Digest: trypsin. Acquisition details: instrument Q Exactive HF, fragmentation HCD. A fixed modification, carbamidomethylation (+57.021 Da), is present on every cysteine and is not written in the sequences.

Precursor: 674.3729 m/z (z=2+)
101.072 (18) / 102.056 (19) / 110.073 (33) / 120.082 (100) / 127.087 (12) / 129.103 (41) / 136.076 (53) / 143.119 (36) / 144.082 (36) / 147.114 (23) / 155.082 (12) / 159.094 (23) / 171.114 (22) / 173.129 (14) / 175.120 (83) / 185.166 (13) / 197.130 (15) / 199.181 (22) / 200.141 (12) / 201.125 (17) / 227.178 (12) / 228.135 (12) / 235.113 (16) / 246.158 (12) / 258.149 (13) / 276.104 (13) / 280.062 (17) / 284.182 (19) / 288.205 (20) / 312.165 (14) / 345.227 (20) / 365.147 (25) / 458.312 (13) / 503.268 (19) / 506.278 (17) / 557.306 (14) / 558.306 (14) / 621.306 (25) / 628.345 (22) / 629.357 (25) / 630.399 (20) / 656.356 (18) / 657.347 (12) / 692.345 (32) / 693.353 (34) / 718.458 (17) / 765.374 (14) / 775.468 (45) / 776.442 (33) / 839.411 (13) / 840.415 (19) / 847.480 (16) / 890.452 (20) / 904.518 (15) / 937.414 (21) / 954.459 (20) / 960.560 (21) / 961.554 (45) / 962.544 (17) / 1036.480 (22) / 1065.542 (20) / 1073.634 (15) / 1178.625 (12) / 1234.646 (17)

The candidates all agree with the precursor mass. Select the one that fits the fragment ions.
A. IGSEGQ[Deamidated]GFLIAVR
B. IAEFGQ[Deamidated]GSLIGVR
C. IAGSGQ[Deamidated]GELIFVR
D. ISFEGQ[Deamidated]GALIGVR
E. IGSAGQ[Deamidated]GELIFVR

A, peptide IGSEGQ[Deamidated]GFLIAVR. Matched fragment ions of the b and y series: 9 for A, 2 for B, 3 for C, 3 for D and 5 for E.

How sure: fairly high
Ions assigned: [(102.056, "imm. E"), (120.082, "imm. F"), (143.119, "a2"), (171.114, "b2"), (175.120, "y1"), (258.149, "b3"), (345.227, "y3"), (458.312, "y4"), (718.458, "y6"), (904.518, "y8"), (961.554, "y9"), (1234.646, "y12")]